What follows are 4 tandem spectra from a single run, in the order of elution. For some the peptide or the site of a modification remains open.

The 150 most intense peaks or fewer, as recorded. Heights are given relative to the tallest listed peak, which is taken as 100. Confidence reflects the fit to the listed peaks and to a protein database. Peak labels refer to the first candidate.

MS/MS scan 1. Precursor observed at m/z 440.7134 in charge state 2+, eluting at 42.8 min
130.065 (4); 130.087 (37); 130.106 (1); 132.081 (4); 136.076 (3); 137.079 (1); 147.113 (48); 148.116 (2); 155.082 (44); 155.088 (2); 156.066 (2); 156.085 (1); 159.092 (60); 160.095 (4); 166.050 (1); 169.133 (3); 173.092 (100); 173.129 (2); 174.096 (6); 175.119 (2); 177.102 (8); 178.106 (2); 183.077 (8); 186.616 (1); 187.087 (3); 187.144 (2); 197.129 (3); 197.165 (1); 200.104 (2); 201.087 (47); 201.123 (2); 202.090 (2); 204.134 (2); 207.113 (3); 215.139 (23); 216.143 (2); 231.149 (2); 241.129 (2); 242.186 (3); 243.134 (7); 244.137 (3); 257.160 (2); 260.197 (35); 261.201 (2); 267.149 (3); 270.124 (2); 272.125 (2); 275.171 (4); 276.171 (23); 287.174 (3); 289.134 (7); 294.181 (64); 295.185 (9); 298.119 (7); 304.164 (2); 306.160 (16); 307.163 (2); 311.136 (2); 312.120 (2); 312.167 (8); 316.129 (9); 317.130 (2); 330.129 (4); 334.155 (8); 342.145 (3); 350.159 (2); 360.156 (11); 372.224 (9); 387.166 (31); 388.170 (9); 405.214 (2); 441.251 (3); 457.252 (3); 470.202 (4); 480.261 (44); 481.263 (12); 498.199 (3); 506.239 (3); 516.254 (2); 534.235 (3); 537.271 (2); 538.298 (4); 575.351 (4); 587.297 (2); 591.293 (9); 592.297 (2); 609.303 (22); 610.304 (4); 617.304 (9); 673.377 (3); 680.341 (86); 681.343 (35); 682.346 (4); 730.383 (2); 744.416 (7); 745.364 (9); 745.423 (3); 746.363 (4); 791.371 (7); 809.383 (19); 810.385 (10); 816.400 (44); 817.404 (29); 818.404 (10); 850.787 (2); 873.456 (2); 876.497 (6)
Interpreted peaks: 147.11 (y1 +K) | 294.18 (y2 +F) | 480.26 (y3 +W) | 609.30 (y4 +E) | 680.34 (y5 +A) | 809.38 (y6 +E) | 201.09 (b2 +AE) | 272.13 (b3 +A) | 130.09 (y1-17) | 276.17 (y2-18) | 591.29 (y4-18) | 791.37 (y6-18) | 183.08 (b2-18) | 173.09 (a2) | 298.12 (int EW-18) | 306.16 (int WF-28) | 312.12 (int EAE-18) | 316.13 (int EW) | 330.13 (int EAE) | 334.16 (int WF) | 387.17 (int AEW) | 534.24 (int AEWF) | 159.09 (immonium W) | 148.12 (y1 isotope) | 160.10 (immonium W isotope) | 174.10 (a2 isotope) | 202.09 (b2 isotope) | 295.19 (y2 isotope) | 307.16 (int WF-28 isotope) | 317.13 (int EW isotope) | 388.17 (int AEW isotope) | 481.26 (y3 isotope) | 592.30 (y4-18 isotope) | 610.30 (y4 isotope) | 681.34 (y5 isotope) | 682.35 (y5 2nd isotope) | 810.39 (y6 isotope)
Potential peptides:
#1 AEAEWFK, probability 0.99
Chemical formula: C42H57N9O12

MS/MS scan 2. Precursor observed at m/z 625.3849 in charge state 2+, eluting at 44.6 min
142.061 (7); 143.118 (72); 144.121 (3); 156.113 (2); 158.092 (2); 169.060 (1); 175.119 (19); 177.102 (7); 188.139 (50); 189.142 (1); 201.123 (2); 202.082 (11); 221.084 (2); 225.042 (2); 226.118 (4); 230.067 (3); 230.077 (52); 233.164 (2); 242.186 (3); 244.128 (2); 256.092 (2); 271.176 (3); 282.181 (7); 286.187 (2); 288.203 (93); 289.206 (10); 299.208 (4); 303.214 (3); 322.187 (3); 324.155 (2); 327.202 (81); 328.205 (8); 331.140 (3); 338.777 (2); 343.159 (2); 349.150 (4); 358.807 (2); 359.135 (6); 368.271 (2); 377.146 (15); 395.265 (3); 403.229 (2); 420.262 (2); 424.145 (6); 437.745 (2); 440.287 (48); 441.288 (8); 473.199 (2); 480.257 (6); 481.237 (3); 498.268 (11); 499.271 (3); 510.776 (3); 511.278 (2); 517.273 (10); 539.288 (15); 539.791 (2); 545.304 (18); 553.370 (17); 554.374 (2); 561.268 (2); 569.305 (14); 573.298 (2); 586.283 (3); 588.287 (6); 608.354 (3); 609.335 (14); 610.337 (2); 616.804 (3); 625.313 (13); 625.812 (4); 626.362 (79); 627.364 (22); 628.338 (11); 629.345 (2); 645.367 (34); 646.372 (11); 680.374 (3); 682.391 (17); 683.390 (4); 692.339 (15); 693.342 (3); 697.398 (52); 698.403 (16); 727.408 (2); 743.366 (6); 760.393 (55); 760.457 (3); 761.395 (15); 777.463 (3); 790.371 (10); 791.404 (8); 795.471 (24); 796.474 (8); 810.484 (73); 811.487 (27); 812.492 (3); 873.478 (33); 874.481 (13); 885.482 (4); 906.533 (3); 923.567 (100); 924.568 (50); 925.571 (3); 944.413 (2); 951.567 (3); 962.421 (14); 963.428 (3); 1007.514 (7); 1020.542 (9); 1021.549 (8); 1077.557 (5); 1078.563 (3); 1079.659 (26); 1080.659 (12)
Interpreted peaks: nothing assigned
Potential peptides: none found

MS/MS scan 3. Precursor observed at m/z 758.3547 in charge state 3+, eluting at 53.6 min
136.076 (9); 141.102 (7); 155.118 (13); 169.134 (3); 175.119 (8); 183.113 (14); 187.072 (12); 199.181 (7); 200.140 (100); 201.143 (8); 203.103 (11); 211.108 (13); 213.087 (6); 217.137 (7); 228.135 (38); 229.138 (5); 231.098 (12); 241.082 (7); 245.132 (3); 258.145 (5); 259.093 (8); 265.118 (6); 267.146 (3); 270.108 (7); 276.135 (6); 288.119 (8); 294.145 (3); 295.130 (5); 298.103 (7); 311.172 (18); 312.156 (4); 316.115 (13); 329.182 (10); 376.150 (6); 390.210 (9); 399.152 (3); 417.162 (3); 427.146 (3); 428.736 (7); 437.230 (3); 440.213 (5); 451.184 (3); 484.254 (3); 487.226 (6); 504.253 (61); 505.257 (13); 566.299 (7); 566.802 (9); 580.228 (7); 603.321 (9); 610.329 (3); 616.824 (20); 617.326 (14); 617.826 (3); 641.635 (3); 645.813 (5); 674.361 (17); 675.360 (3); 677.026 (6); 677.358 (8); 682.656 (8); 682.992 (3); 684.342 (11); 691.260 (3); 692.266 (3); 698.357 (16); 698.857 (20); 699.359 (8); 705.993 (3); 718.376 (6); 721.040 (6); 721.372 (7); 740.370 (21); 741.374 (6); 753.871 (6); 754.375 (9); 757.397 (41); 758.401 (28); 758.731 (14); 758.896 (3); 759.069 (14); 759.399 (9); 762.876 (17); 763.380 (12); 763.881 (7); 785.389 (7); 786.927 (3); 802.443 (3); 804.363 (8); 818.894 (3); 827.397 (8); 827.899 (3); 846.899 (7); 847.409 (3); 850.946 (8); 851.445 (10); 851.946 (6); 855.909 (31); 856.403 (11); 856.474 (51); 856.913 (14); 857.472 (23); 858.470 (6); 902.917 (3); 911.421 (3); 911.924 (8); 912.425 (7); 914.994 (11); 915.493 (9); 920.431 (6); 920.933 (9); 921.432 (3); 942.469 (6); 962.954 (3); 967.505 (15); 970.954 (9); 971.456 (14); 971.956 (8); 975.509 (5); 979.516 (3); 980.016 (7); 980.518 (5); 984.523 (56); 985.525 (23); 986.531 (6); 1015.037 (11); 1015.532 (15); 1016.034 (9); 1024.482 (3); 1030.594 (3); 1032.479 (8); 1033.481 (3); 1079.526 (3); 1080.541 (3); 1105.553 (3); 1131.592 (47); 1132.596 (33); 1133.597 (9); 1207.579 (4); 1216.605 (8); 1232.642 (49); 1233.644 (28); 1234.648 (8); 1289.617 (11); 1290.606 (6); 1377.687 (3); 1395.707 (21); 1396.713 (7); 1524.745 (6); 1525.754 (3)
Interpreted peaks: nothing assigned
Potential peptides: unidentified

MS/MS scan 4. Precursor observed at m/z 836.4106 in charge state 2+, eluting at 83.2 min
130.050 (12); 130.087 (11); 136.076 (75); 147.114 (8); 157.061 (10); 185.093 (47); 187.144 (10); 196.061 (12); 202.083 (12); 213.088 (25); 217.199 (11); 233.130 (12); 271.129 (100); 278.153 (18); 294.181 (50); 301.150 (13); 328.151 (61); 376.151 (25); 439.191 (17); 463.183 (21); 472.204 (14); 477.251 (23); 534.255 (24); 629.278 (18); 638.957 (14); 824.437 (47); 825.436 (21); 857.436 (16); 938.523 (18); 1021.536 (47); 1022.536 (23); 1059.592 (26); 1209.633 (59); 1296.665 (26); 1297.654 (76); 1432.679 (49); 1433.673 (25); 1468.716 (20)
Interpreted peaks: 147.11 (y1 +K) | 278.15 (y2 +M) | 477.25 (y4 +QA) | 824.44 (y7 +SLF) | 1209.63 (y11) | 1296.67 (y12 +S) | 213.09 (b2 +DP) | 376.15 (b3 +Y) | 463.18 (b4 +S) | 130.09 (y1-17) | 1021.54 (y9-17) | 185.09 (a2) | 136.08 (immonium Y) | 825.44 (y7 isotope) | 1022.54 (y9-17 isotope)
Potential peptides:
#1 DPYSGNTISLFQAMK, probability 0.85
#2 something else, probability 0.15
Chemical formula: C74H114N18O24S

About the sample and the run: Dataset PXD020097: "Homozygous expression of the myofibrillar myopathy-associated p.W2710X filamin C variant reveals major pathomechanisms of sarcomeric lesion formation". Species: Mus musculus. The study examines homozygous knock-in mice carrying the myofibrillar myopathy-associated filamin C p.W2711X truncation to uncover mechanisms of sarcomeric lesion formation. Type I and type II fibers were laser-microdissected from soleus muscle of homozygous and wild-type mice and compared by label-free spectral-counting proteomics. The sample: material: soleus muscle fiber sarcoplasm, laser-microdissected; extract: tryptic digest. Proteins were cut into peptides with trypsin. These spectra were measured on Q Exactive.